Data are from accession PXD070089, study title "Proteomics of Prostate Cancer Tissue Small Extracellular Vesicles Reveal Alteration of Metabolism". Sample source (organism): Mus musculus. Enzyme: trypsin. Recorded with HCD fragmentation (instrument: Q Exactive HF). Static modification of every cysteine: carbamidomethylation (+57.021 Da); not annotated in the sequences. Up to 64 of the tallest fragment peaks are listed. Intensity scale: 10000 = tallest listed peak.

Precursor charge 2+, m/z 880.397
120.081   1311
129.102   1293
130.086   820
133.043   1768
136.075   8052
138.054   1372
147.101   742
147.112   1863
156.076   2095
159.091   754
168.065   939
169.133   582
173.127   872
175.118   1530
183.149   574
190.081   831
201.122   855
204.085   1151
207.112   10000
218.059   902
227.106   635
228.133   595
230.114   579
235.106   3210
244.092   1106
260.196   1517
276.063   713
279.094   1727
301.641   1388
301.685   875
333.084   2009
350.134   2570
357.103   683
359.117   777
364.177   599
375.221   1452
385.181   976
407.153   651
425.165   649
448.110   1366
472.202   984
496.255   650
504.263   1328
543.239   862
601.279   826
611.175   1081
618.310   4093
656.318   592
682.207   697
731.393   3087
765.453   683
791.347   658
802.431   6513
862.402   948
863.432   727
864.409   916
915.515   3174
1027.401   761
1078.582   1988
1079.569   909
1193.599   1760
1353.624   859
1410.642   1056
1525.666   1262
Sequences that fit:
1) AYDGCDYIALNEDLK, probability 0.99
PTMs: only the fixed ones; Molecular formula: C76H114N18O28S; Monoisotopic mass: 1758.7771 Da; Matched intensity: 71%; Precursor neutral mass: 1758.779 Da
Fragment matches: y1-H2O 129.102, y1-NH3 130.086, imm C(cam) 133.043, imm Y 136.075, y1 147.112, a2 207.112, int. GC 218.059, int. LN 228.133, b2 235.106, int. NE 244.092, y2 260.196, int. CD 276.063, int. YD 279.094, int. DGC 333.084, b3 350.134, int. NED 359.117, y3 375.221, b4 407.153, int. DGCD 448.110, int. LNED 472.202, y4 504.263, y5-NH3 601.279, y5 618.310, b6 682.207, y6 731.393, y7 802.431, y8 915.515, y9 1078.582, y10 1193.599, y11 1353.624, y12 1410.642, y13 1525.666